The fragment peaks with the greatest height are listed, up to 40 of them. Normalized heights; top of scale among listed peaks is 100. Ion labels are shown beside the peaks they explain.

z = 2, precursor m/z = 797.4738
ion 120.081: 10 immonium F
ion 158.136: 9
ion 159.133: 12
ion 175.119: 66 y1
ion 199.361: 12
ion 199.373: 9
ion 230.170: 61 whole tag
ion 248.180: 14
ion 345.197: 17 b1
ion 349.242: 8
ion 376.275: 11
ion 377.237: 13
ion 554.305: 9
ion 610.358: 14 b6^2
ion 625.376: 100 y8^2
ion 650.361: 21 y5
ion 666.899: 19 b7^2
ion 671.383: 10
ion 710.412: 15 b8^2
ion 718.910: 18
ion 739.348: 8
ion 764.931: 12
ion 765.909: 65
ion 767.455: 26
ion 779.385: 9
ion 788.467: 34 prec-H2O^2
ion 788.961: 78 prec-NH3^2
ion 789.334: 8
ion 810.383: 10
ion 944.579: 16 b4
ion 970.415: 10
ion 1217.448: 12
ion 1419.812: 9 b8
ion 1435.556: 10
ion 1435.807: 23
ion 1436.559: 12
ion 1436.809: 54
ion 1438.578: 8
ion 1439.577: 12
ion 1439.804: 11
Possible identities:
#1 [TMT6plex]-DK[TMT6plex]LEQFLSR (prob. 98%)
Formula: C66[13C]8H122N16[15N]2O20; Monoisotopic mass: 1592.9292 Da; Precursor error: +2.4 ppm; Intensity explained: 53%; Bond coverage: 5 of 8

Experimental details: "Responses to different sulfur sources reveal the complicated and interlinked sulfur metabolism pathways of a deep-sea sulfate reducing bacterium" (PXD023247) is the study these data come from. Sample: Oceanidesulfovibrio marinus. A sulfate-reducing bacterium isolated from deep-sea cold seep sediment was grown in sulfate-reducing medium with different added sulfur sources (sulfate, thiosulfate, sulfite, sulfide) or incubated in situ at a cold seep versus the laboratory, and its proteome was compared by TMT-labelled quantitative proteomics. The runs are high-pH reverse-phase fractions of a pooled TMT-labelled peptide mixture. The sample: run type: fraction series; strain: CS1; material: cells. Peptides were produced with trypsin as the protease. Fragmentation was carried out by HCD, with Q Exactive Plus as the instrument.